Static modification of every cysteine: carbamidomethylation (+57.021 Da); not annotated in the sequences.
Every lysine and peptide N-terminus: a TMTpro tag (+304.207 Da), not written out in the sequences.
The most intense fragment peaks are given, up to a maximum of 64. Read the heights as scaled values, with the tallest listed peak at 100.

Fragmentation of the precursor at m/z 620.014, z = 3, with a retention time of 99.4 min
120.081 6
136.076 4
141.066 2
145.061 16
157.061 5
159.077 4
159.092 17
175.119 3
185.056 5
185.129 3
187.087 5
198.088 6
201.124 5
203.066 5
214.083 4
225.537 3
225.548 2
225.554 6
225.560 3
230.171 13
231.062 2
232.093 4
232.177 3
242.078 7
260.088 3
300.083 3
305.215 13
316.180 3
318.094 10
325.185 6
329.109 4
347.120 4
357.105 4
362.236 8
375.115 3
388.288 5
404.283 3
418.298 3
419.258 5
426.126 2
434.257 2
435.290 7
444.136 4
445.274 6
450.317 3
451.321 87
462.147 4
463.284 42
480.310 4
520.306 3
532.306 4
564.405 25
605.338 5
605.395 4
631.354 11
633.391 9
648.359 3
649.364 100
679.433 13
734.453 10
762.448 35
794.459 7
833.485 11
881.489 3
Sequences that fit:
#1 GTWLASGSDDLK | 99%
Molecular formula: C70[13C]14H134N16[15N]4O26
Peak identities: 141.07 int(AS-H2O), 145.06 int(SG), 159.08 int(AS), 159.09 Imm-W, 185.06 int(SD-H2O), 185.13 int(LA), 203.07 int(SD), 214.08 int(SGS-H2O), 231.06 int(DD), 232.09 int(SGS), 242.08 int(GSD-H2O), 260.09 int(GSD), 300.08 int(SDD-H2O), 305.22 tag ion, 318.09 int(SDD), 347.12 int(SGSD), 362.24 b1, 375.12 int(GSDD), 435.29 a2, 445.27 b2-H2O, 451.32 y1, 463.28 b2, 564.41 y2, 605.34 y9++, 631.35 b3-H2O, 649.36 b3, 679.43 y3, 734.45 a4, 762.45 b4, 794.46 y4, 833.49 b5, 881.49 y5

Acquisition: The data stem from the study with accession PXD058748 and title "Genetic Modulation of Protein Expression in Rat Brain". Sampled organism(s): Rattus norvegicus. Experimental condition: material: whole brain. Protease for the digest: trypsin. Fragmentation: HCD; instrument: Orbitrap Fusion.